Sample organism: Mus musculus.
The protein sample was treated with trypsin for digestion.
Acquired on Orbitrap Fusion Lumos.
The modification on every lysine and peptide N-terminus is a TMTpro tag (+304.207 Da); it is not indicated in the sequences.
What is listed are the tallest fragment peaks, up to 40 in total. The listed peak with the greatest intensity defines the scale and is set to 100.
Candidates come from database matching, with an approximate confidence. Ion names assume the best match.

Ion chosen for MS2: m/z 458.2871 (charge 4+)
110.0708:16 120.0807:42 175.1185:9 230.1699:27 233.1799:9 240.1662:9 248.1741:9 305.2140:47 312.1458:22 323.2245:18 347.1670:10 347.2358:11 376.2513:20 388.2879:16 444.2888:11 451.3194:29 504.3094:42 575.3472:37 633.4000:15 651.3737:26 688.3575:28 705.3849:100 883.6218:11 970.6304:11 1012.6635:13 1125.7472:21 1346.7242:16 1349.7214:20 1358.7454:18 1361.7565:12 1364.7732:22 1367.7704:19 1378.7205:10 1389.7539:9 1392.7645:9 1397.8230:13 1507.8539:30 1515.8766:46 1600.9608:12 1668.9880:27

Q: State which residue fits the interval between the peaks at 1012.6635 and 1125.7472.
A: The peaks are 113.0837 apart, matching leucine or isoleucine (L/I) with residue mass 113.0841.

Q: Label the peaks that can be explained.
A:
m/z 451.3194: y1
m/z 883.6218: y2
m/z 1012.6635: y3
m/z 1125.7472: y4
m/z 705.3849: b3
m/z 688.3575: b3-NH3
m/z 305.2140: cleaved tag

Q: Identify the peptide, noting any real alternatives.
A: REDLEKK
Probability: 99%

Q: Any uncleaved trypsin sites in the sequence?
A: It contains 2, located after R1 and K6.

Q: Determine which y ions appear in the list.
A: y1, y2, y3 and y4.